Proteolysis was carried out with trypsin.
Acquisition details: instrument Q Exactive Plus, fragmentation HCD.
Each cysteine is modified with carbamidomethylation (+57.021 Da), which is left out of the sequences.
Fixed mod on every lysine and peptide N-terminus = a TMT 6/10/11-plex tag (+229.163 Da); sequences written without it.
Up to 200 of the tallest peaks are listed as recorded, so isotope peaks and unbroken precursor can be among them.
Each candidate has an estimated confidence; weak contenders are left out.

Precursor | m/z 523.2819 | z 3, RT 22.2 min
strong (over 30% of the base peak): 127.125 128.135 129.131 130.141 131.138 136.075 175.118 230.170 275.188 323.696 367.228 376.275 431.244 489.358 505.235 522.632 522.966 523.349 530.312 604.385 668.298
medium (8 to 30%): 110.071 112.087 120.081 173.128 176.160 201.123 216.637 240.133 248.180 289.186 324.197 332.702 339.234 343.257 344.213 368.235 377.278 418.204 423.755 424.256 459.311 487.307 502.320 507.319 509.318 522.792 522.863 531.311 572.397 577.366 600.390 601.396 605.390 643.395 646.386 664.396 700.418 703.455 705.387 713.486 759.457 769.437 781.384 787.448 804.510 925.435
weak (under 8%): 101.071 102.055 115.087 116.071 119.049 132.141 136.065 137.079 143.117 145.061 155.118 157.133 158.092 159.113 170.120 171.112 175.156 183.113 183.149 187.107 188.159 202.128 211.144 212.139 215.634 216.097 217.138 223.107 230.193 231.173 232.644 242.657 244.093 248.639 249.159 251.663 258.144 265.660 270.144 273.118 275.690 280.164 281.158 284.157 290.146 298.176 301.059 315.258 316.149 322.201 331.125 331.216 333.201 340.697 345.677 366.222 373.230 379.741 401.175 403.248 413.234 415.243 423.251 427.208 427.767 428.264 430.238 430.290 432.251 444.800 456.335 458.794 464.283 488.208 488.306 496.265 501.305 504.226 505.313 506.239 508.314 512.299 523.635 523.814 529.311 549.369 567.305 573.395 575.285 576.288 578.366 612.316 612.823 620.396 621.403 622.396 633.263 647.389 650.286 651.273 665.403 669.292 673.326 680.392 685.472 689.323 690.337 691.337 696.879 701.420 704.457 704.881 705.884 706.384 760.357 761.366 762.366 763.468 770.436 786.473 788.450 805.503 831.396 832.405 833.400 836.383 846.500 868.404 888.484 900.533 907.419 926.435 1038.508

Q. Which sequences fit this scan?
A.
* NSVLGSLYSQDR (secure)

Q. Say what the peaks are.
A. 101.071 imm Q | 112.087 imm R-NH3 | 127.125 reporter | 128.135 reporter | 129.131 reporter | 130.141 reporter | 131.138 reporter | 132.141 reporter 13C | 136.075 imm Y | 137.079 imm Y 13C | 158.092 y1-NH3+ | 175.118 y1+ | 230.170 cleaved tag | 231.173 cleaved tag 13C | 240.133 int LGS-H2O | 258.144 int LGS | 273.118 y2-NH3+ | 290.146 y2+ | 331.125 int SQD | 344.213 b1+ | 401.175 y3-NH3+ | 403.248 a2+ | 413.234 b2-H2O+ | 418.204 y3+ | 431.244 b2+ | 432.251 b2+ 13C | 488.208 y4-NH3+ | 502.320 a3+ | 505.235 y4+ | 506.239 y4+ 13C | 512.299 b3-H2O+ | 530.312 b3+ | 531.311 b3+ 13C | 643.395 b4+ | 650.286 y5-H2O+ | 651.273 y5-NH3+ | 668.298 y5+ | 700.418 b5+ | 701.420 b5+ 13C | 759.457 a6+ | 769.437 b6-H2O+ | 770.436 b6-H2O+ 13C | 781.384 y6+ | 787.448 b6+ | 788.450 b6+ 13C | 900.533 b7+ | 907.419 y8-H2O+ | 925.435 y8+ | 926.435 y8+ 13C

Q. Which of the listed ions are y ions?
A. y1, y2, y3, y4, y5, y6 and y8.